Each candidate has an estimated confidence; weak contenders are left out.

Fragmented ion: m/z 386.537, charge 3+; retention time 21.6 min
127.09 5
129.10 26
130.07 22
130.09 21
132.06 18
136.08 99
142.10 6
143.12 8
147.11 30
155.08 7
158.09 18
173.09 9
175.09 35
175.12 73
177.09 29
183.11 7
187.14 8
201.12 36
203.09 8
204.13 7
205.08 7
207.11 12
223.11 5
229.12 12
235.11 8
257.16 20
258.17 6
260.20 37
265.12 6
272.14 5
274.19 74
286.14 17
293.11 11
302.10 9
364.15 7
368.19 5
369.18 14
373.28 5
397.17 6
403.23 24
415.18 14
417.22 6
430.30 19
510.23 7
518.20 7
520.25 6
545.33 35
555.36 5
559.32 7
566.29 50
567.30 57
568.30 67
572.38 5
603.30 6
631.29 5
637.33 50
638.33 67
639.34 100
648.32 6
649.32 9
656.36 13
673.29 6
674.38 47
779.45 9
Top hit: YSQGPHDLIK (0.90)
Calculated monoisotopic mass: 1156.5877 Da
Explained intensity: 18%
Bonds covered: 4 of 9
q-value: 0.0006
Neutral mass: 1156.589 Da
Interpreted peaks: 129.10 y1-H2O, 130.09 y1-NH3, 136.08 Y immonium, 147.11 y1, 187.14 y3 2+, 223.11 a2, 260.20 y2, 373.28 y3, 779.45 y7

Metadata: The specimen is from Moorella thermoacetica ATCC 39073. The sample: strain: ATCC 39073. The proteins were cleaved with trypsin. Mass spectrometer: Orbitrap Fusion Lumos. Fragmentation method: HCD.